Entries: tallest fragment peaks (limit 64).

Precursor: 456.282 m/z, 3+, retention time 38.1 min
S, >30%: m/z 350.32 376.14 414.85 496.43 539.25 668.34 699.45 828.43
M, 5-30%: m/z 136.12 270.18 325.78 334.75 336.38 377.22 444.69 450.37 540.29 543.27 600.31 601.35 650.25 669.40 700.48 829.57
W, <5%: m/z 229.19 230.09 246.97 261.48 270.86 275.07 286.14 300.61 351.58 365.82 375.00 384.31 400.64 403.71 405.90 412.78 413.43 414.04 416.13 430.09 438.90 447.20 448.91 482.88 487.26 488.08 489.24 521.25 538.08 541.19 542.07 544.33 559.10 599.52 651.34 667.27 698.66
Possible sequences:
- (tmt)-SLIGVEYK(tmt), very high
Molecular formula: C58[13C]8H109N11[15N]2O17; Intensity explained: 87%; Backbone bonds with an ion: 5 of 7; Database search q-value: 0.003; Taxon: Homo sapiens; Order not fixed by the main ion series: S1-I3
Fragment annotation: 136.12 is imm(Y); 270.18 is y2(2+); 334.75 is y3(2+); 350.32 is b5(2+); 376.14 is y1; 377.22 is y1 isotope; 384.31 is y4(2+); 412.78 is y5(2+); 414.85 is b6(2+); 450.37 is p-H2O(3+); 496.43 is b7(2+); 539.25 is y2; 540.29 is y2 isotope; 543.27 is b3; 544.33 is b3 isotope; 600.31 is b4; 601.35 is b4 isotope; 650.25 is y3-H2O; 668.34 is y3; 669.40 is y3 isotope; 699.45 is b5; 700.48 is b5 isotope; 828.43 is b6; 829.57 is b6 isotope

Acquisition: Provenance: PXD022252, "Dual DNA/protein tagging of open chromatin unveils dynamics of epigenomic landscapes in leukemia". The sample material stems from Homo sapiens. Recorded for this sample: material: nuclear lysate; extract: streptavidin enrichment of biotin-tagged chromatin proteins. Proteolysis was carried out with trypsin. The instrument in this experiment was LTQ Orbitrap; ions were fragmented by CID. MS2 resolution: low (0.5 m/z tolerance).